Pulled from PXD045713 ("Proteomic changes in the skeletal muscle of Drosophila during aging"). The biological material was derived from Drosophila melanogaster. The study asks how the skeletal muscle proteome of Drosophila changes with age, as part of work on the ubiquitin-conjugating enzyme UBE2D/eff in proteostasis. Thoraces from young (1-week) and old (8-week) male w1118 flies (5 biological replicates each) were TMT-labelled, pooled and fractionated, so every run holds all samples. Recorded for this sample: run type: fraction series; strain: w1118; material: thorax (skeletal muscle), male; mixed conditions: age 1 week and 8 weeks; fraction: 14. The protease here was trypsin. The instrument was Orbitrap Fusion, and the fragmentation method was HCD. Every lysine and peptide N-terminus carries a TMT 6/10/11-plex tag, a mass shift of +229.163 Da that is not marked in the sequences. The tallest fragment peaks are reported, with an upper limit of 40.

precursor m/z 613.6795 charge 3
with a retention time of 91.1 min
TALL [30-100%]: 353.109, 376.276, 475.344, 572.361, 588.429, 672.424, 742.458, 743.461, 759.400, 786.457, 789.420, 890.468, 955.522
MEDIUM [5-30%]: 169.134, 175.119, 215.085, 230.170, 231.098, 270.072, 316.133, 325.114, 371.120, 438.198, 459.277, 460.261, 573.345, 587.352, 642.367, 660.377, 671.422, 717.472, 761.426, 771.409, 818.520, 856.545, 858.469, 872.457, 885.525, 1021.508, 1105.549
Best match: TELSETMTELVK
Confidence: secure
PTMs: only the fixed ones; Mass error: +2.9 ppm; Share of listed intensity explained: 50%; Bonds covered: 10 of 11; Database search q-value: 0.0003; Residues whose order the peaks leave open: T1-E2
Peak labels: whole tag 230.17; int. ET 231.10; y1+ 376.28; b2+ 460.26; y2+ 475.34; b3+ 573.35; y3+ 588.43; b4-H2O+ 642.37; b4+ 660.38; y4+ 717.47; a5+ 761.43; b5-H2O+ 771.41; b5+ 789.42; y5+ 818.52; b6-H2O+ 872.46; b6+ 890.47; b7+ 1021.51